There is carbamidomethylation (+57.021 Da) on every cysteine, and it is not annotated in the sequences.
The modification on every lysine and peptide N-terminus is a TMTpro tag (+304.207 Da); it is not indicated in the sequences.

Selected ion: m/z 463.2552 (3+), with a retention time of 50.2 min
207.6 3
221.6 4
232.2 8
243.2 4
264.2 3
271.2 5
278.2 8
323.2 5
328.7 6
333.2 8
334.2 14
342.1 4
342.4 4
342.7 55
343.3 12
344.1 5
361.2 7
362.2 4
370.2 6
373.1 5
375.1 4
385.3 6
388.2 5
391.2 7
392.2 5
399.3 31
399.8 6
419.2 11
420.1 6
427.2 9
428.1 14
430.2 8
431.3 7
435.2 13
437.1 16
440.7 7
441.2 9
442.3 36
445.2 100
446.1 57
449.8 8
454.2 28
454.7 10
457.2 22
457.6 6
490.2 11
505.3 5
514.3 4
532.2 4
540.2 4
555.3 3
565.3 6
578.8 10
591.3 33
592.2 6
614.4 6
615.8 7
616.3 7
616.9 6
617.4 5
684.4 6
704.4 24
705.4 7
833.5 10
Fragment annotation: 232.2 -> y2 +GR, 361.2 -> y3 +E, 490.2 -> y4 +E, 591.3 -> y5 +T, 704.4 -> y6 +L, 833.5 -> y7 +E, 442.3 -> b1 +H, 555.3 -> b2 +L, 278.2 -> b2 2+, 684.4 -> b3 +E, 342.7 -> b3 2+, 399.3 -> b4 2+ +L, 449.8 -> b5 2+ +T, 514.3 -> b6 2+ +E, 578.8 -> b7 2+ +E, 441.2 -> b5-H2O 2+ or b5-NH3 2+, 457.2 -> prec-H2O 3+, 592.2 -> y5 iso1, 705.4 -> y6 iso1
Candidates, best first:
1) HLELTEEGR	firm
Mods: only the fixed ones; Elemental formula: C53[13C]7H99N15[15N]2O20; Theoretical neutral mass: 1386.7428 Da; Matched intensity: 39%; Bond coverage: 7 of 8; Neutral mass: 1386.744 Da

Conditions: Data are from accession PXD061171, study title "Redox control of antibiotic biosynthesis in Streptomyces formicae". The sample under study is from Streptomyces formicae. The protease used was trypsin. Precursors were fragmented using CID; instrument: Orbitrap Eclipse. Fragment masses are of low resolution, good to about 0.5 m/z.